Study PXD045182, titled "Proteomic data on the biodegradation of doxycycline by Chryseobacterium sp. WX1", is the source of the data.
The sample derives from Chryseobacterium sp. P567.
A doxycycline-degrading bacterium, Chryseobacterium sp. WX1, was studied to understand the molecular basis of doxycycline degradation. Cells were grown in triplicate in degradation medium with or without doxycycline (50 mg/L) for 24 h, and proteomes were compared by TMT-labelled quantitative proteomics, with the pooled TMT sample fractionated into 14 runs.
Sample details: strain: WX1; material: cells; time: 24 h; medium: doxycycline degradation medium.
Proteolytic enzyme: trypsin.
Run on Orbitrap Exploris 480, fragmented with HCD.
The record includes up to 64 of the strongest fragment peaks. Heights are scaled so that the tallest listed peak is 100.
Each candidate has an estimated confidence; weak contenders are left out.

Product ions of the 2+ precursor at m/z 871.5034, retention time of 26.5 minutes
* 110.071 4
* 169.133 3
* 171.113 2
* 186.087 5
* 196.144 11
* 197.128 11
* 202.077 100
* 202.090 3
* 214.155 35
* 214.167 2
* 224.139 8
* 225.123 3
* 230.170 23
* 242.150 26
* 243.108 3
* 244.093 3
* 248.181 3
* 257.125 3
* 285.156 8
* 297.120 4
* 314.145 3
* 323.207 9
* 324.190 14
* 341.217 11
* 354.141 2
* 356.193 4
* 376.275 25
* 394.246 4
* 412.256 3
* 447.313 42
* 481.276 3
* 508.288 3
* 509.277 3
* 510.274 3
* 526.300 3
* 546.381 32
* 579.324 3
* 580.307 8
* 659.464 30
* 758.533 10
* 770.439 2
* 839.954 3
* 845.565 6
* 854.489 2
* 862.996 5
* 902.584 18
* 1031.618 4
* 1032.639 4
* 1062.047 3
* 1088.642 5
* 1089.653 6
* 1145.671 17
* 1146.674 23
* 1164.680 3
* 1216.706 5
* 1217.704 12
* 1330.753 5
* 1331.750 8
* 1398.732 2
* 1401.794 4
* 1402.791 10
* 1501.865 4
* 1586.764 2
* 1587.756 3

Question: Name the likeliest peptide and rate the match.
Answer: QIVANAGGEGSVIVAK(+229.16) (confidence 99%)

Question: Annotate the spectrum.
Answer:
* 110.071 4 [unknown]
* 169.133 3 [unknown]
* 171.113 2 [internal VA]
* 186.087 5 [internal AN]
* 196.144 11 [unknown]
* 197.128 11 [unknown]
* 202.077 100 [unknown]
* 202.090 3 [unknown]
* 214.155 35 [a2]
* 214.167 2 [unknown]
* 224.139 8 [b2-H2O]
* 225.123 3 [b2-NH3]
* 230.170 23 [tag ion]
* 242.150 26 [b2]
* 243.108 3 [internal NAG]
* 244.093 3 [internal GGE]
* 248.181 3 [unknown]
* 257.125 3 [internal ANA]
* 285.156 8 [internal VAN]
* 297.120 4 [unknown]
* 314.145 3 [internal ANAG]
* 323.207 9 [b3-H2O]
* 324.190 14 [b3-NH3]
* 341.217 11 [b3]
* 354.141 2 [unknown]
* 356.193 4 [internal VANA]
* 376.275 25 [y1]
* 394.246 4 [b4-H2O]
* 412.256 3 [b4]
* 447.313 42 [y2]
* 481.276 3 [unknown]
* 508.288 3 [b5-H2O]
* 509.277 3 [unknown]
* 510.274 3 [unknown]
* 526.300 3 [b5]
* 546.381 32 [y3]
* 579.324 3 [b6-H2O]
* 580.307 8 [b6-NH3]
* 659.464 30 [y4]
* 758.533 10 [y5]
* 770.439 2 [unknown]
* 839.954 3 [unknown]
* 845.565 6 [y6]
* 854.489 2 [unknown]
* 862.996 5 [prec-NH3++]
* 902.584 18 [y7]
* 1031.618 4 [unknown]
* 1032.639 4 [unknown]
* 1062.047 3 [unknown]
* 1088.642 5 [y9]
* 1089.653 6 [y9 13C]
* 1145.671 17 [y10]
* 1146.674 23 [y10 13C]
* 1164.680 3 [unknown]
* 1216.706 5 [y11]
* 1217.704 12 [unknown]
* 1330.753 5 [y12]
* 1331.750 8 [unknown]
* 1398.732 2 [unknown]
* 1401.794 4 [y13]
* 1402.791 10 [unknown]
* 1501.865 4 [unknown]
* 1586.764 2 [unknown]
* 1587.756 3 [unknown]

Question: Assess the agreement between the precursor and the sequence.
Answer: Calculated m/z 871.5041 implies an error of -0.8 ppm.